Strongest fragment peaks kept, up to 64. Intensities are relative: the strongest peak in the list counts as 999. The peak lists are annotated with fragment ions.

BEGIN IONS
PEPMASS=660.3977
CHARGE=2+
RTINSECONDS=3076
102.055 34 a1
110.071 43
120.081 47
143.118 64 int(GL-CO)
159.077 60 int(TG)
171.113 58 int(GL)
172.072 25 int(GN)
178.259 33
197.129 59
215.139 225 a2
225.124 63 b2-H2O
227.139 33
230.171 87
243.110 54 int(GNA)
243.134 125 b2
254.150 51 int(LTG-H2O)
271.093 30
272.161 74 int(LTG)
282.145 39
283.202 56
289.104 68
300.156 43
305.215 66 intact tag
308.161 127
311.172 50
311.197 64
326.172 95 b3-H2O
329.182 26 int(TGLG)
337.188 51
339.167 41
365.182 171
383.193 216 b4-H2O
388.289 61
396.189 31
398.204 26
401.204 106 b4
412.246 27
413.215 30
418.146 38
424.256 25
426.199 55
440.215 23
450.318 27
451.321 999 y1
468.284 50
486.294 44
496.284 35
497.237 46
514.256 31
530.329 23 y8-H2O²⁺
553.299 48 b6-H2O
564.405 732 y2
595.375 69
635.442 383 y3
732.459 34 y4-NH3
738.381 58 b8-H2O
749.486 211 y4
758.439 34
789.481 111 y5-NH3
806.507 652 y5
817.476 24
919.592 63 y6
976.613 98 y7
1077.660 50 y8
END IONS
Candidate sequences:
#1 ELTGLGNALK(tmtpro) (confident, 99%)
Share of listed intensity explained: 74%
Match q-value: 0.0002
Species: Mus musculus
Observed mass: 1318.781 Da
Order not shown by the fragments: E1-L2

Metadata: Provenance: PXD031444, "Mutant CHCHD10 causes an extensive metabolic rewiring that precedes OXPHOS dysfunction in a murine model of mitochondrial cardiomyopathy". The sample derives from Mus musculus. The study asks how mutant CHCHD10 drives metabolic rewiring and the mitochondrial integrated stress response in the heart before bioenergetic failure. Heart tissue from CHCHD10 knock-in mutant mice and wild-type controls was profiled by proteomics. The sample: material: heart. Proteins were cut into peptides with trypsin. Spectra from Orbitrap Fusion Lumos, fragmentation method HCD.